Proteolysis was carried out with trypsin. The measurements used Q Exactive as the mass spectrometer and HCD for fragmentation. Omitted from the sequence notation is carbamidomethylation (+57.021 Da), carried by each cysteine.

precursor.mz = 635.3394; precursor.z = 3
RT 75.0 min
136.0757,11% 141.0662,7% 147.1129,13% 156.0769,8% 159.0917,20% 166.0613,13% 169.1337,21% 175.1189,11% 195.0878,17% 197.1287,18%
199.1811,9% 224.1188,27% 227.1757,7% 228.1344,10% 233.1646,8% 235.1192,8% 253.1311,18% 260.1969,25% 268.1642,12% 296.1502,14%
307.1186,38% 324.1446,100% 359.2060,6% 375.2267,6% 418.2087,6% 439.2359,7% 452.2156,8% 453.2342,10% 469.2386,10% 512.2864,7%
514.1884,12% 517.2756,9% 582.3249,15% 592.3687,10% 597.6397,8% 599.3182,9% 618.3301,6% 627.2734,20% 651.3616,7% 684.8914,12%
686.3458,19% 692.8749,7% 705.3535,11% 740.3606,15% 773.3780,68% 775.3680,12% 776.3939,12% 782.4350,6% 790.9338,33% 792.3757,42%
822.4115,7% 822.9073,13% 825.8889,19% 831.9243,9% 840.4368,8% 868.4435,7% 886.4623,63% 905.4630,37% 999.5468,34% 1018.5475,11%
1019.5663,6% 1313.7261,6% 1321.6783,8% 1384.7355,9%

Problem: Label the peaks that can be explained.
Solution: 147.1129: y1 | 159.0917: imm W | 169.1337: internal PV-CO | 197.1287: internal PV | 199.1811: internal IL-CO | 227.1757: internal IL | 228.1344: internal NI | 235.1192: internal HP | 260.1969: y2 | 268.1642: internal PVA | 324.1446: b2 | 375.2267: y3 | 453.2342: b8++ | 469.2386: internal PVASN | 512.2864: y4 | 582.3249: internal PVASNI | 599.3182: y5 | 686.3458: y6 | 692.8749: y13++ | 773.3780: y7 | 790.9338: y15++ | 792.3757: b7 | 822.9073: b15++ | 868.4435: y8-H2O | 886.4623: y8 | 905.4630: b8 | 999.5468: y9 | 1018.5475: b9 | 1384.7355: y13

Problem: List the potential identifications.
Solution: WHPVASNILLSSSHDLK (prob. 99%)